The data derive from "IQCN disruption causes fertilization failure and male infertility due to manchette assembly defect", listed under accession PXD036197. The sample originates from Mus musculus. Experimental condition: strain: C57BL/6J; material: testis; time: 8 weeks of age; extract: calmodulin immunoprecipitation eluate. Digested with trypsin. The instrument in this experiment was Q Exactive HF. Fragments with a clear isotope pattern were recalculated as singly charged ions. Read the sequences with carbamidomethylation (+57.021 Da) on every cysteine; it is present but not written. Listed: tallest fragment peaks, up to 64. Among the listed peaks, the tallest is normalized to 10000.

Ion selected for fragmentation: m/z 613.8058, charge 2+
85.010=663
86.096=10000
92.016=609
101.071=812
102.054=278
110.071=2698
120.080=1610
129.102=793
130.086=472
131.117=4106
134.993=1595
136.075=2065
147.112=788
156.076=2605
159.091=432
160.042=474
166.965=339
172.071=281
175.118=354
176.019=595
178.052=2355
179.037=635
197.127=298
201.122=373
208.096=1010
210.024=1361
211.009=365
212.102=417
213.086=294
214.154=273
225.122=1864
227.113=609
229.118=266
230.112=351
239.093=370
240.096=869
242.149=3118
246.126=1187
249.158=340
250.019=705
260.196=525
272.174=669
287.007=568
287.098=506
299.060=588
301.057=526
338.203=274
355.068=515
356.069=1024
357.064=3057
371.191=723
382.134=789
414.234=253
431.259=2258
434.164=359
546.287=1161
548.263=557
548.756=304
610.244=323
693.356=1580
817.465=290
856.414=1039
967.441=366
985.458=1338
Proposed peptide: LQEYFDGNLK - 99%
Mass error: -0.7 ppm; Bond coverage: 7 of 9; From protein: Protein disulfide-isomerase A3 (Pdia3, P27773); Species: Mus musculus; Cleavage: one end was not made by the enzyme; Stretches of unproven order: L1-Q2, G7-N8
Assigned peaks:
- L/I immonium, 86.10
- Q immonium, 101.07
- E immonium, 102.05
- F immonium, 120.08
- y1-H2O, 129.10
- y1-NH3, 130.09
- Y immonium, 136.08
- y1, 147.11
- internal GN, 172.07
- a2, 214.15
- b2-NH3, 225.12
- b2, 242.15
- y2, 260.20
- internal DGN, 287.10
- b3, 371.19
- y4-NH3, 414.23
- y4, 431.26
- internal FDGN, 434.16
- y5, 546.29
- y9-H2O++, 548.26
- y6, 693.36
- y7, 856.41
- y8-H2O, 967.44
- y8, 985.46